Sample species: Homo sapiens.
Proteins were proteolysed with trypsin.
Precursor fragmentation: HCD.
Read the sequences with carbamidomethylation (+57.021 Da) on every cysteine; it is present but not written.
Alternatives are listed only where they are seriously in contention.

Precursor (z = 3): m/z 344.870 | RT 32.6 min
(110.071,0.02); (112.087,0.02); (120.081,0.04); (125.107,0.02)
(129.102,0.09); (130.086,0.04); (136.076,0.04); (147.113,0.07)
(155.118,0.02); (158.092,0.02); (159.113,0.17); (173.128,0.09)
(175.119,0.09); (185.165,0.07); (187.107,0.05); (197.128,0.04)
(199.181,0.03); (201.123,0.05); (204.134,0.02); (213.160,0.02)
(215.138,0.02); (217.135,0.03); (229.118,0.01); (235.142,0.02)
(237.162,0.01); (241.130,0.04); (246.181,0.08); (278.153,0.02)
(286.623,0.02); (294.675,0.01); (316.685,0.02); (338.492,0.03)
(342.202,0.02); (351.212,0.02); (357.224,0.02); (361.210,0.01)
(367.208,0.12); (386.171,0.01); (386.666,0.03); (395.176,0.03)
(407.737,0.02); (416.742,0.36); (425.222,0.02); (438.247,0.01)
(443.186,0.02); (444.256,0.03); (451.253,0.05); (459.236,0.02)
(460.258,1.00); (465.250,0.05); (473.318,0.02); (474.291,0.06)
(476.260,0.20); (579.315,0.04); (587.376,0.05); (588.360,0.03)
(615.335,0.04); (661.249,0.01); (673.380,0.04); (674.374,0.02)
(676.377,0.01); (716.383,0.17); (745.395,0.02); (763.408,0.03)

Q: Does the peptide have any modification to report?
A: None to report.

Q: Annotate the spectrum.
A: y1 +R at 175.119 | y4 +PFG at 476.260 | y5^2 +R at 316.685 | y6^2 +T at 367.208 | y7^2 +V at 416.742 | y8^2 +S at 460.258 | b2 +LS at 201.123 | y1-NH3 at 158.092 | y4-NH3 at 459.236 | y5-NH3 at 615.335 | y6-NH3 at 716.383 | y7-H2O^2 at 407.737 | y8-H2O^2 at 451.253 | a2 at 173.128 | internal SV-CO at 159.113 | internal SV at 187.107 | internal VTR at 357.224 | internal SVTR at 444.256 | imm R-NH3 at 112.087 | imm F at 120.081

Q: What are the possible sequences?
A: LSVTRPFGR (confidence 99%)

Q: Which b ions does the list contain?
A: b2.

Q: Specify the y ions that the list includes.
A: y1, y4, y5, y6, y7 and y8.

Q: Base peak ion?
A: m/z 460.258 = y8^2; the last 8 residues (SVTRPFGR), charge 2+.

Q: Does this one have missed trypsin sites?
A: Zero.